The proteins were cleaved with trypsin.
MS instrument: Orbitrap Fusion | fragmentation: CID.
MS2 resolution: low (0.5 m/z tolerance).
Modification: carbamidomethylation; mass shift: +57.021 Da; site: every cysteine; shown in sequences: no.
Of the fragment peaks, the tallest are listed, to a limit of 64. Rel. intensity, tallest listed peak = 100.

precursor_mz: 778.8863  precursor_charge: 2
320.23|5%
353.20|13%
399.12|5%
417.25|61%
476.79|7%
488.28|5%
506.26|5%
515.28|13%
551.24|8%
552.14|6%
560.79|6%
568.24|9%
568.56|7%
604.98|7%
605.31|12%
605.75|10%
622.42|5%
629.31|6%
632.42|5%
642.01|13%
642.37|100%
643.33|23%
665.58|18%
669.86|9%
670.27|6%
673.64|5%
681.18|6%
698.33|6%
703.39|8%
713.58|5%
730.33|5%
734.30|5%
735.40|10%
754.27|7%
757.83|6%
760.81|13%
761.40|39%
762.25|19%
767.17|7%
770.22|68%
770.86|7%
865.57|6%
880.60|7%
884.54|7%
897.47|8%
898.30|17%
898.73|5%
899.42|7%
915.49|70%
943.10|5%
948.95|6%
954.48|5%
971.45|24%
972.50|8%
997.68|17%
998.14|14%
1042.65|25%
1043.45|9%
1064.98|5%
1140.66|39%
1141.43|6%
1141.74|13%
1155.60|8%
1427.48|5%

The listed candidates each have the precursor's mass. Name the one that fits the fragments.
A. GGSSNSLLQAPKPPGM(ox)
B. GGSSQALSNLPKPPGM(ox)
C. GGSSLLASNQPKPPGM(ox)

Option C: GGSSLLASNQPKPPGM(ox). Ion types: b and y; matched: 7 for A, 6 for B and 12 for C.

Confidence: 0.99
Assigned peaks: y3 320.23, y4-H2O 399.12, y4 417.25, b6 515.28, b7-H2O 568.24, y6 642.37, y6 M+1 643.33, parent-H2O^2 770.22, y8 884.54, b10-H2O 897.47, b10 915.49, y9-NH3 954.48, y9 971.45, y9 M+1 972.50, y10 1042.65, b12 1140.66, y11 1155.60